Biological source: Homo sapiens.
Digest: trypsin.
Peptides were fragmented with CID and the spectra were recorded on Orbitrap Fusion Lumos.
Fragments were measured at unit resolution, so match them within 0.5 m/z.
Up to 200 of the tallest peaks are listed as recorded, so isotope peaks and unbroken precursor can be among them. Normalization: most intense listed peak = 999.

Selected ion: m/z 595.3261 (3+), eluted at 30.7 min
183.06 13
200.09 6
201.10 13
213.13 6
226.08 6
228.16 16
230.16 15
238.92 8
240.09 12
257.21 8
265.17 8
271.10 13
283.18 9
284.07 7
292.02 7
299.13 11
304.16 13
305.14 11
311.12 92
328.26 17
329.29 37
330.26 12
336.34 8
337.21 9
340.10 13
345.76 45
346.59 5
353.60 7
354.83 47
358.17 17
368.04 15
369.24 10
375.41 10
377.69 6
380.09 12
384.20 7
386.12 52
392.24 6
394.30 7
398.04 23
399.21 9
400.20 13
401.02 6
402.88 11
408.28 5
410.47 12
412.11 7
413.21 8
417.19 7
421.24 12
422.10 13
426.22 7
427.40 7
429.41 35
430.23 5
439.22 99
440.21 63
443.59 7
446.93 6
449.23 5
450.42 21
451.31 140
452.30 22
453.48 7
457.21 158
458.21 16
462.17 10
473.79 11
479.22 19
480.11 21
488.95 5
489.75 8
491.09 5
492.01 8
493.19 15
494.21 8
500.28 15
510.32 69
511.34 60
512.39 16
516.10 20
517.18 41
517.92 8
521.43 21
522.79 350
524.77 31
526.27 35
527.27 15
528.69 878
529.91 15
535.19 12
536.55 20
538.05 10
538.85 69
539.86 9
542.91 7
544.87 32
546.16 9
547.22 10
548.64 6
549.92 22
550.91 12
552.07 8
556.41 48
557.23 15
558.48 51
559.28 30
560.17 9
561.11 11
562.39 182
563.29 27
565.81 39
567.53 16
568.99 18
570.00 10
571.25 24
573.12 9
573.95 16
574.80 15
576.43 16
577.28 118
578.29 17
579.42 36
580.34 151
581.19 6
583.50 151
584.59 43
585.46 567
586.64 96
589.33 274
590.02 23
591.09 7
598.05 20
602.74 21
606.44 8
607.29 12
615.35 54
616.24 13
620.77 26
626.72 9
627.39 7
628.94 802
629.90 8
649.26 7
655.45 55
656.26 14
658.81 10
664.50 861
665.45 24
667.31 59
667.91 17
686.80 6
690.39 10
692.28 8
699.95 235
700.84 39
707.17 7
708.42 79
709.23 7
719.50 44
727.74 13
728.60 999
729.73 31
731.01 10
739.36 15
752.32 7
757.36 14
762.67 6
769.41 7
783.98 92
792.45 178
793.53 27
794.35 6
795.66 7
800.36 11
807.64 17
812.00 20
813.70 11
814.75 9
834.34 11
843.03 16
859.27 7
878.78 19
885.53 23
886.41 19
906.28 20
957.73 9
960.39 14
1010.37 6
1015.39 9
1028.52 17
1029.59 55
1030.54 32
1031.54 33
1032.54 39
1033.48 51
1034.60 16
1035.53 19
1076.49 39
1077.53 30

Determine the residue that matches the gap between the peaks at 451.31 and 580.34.
The residue mass of glutamate (E) is 129.04, which matches the gap of 129.03.

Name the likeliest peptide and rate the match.
VTQGAASPGHGIQEK(+304.21) (very high)

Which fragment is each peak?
[(311.12, "b3-H2O+"), (329.29, "b3+"), (386.12, "b4+"), (439.22, "b5-H2O+"), (451.31, "y1+"), (452.30, "y1+ M+1"), (457.21, "b5+"), (458.21, "b5+ M+1"), (510.32, "b6-H2O+"), (528.69, "y13+++"), (538.85, "b12++"), (562.39, "y2-H2O+ or y14+++"), (580.34, "y2+"), (581.19, "y2+ M+1"), (585.46, "y8++"), (589.33, "precursor-H2O+++"), (615.35, "b7+"), (616.24, "b7+ M+1"), (628.94, "y9++"), (664.50, "y10++"), (667.31, "b14++"), (699.95, "y11++"), (708.42, "y3+"), (709.23, "y3+ M+1"), (728.60, "y12++"), (792.45, "y13++"), (1076.49, "b12+"), (1077.53, "b12+ M+1")]